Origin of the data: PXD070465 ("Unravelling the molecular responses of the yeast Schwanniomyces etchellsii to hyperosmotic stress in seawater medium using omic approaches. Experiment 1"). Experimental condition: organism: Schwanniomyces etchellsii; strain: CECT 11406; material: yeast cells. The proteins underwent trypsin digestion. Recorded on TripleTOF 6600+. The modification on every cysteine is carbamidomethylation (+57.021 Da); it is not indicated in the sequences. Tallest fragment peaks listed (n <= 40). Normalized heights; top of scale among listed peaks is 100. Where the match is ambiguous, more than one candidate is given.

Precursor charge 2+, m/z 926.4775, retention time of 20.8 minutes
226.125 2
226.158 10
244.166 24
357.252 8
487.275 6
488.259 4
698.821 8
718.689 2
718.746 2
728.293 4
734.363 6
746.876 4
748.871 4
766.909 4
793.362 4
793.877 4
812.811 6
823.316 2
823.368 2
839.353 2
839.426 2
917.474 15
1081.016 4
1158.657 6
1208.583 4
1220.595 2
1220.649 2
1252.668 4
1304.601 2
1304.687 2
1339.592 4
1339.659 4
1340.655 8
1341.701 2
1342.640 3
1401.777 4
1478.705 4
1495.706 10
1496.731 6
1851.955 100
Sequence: EYGTDKFQIQEGVIPK (confidence 90%)
Modified residues: none
Intensity explained: 65%
Residues the ladder does not order: E1-T4, D5-K6, F7-G12, P15-K16
Assigned peaks:
226.125 2 ?
226.158 10 y2-H2O
244.166 24 y2
357.252 8 y3
487.275 6 ?
488.259 4 ?
698.821 8 b12 2+
718.689 2 ?
718.746 2 ?
728.293 4 ?
734.363 6 ?
746.876 4 ?
748.871 4 ?
766.909 4 ?
793.362 4 ?
793.877 4 ?
812.811 6 ?
823.316 2 ?
823.368 2 b7-H2O
839.353 2 ?
839.426 2 ?
917.474 15 prec-H2O 2+
1081.016 4 ?
1158.657 6 y10
1208.583 4 ?
1220.595 2 ?
1220.649 2 ?
1252.668 4 ?
1304.601 2 ?
1304.687 2 ?
1339.592 4 ?
1339.659 4 ?
1340.655 8 ?
1341.701 2 ?
1342.640 3 ?
1401.777 4 y12
1478.705 4 b13-NH3
1495.706 10 b13
1496.731 6 ?
1851.955 100 prec